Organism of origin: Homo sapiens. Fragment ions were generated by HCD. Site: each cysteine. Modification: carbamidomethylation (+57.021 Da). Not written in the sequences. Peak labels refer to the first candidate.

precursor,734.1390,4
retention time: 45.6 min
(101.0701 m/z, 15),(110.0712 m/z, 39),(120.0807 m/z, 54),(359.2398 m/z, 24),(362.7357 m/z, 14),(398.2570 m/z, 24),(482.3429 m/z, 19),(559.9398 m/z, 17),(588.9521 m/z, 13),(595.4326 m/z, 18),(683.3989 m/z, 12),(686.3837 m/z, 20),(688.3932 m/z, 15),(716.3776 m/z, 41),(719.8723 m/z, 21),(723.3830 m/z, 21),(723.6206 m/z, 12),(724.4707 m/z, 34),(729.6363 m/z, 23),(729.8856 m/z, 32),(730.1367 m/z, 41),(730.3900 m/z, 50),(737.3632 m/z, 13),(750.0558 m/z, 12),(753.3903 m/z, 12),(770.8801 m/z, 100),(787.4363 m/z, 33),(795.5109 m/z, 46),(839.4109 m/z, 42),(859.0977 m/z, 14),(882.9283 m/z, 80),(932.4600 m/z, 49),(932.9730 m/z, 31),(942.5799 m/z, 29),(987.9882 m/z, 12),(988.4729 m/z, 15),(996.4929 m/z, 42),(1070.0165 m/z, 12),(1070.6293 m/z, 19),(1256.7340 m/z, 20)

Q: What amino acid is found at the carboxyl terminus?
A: Alanine (A)

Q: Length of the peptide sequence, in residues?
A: The peptide is 25 residues long.

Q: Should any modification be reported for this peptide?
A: No, none to report.

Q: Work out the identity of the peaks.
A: 359.2398 [y3] | 686.3837 [y6] | 787.4363 [y7] | 770.8801 [y13++] | 839.4109 [y14++] | 559.9398 [y14+++] | 882.9283 [y15++] | 588.9521 [y15+++] | 932.4600 [y16++] | 996.4929 [y17++] | 1070.0165 [y18++] | 737.3632 [y19+++] | 482.3429 [b4] | 595.4326 [b5] | 724.4707 [b6] | 362.7357 [b6++] | 795.5109 [b7] | 398.2570 [b7++] | 942.5799 [b8] | 1070.6293 [b9] | 1256.7340 [b11] | 716.3776 [b18+++] | 750.0558 [b19+++] | 859.0977 [b22+++] | 987.9882 [y17-NH3++] | 688.3932 [b12-H2O++] | 729.6363 [parent-H2O++++] | 729.8856 [parent-NH3++++] | 101.0701 [immonium Q] | 110.0712 [immonium H] | 120.0807 [immonium F] | 730.1367 [parent-NH3++++ iso1] | 730.3900 [parent-NH3++++ iso2]

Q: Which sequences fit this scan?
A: RLLVLEAFQVSHPCRQPDTPTELRA
Reliability: high, 99%
Alternative assignments: none close

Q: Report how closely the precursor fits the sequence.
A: A theoretical m/z of 734.1408 puts the error at -2.5 ppm.

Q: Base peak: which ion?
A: Peak m/z 770.8801 -> y13++: the last 13 residues (PCRQPDTPTELRA), charge 2+.

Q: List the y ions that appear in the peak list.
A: y3, y6, y7, y13, y14, y15, y16, y17, y18 and y19.

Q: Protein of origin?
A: Maleylacetoacetate isomerase (GSTZ1, O43708), residues 192 to 216.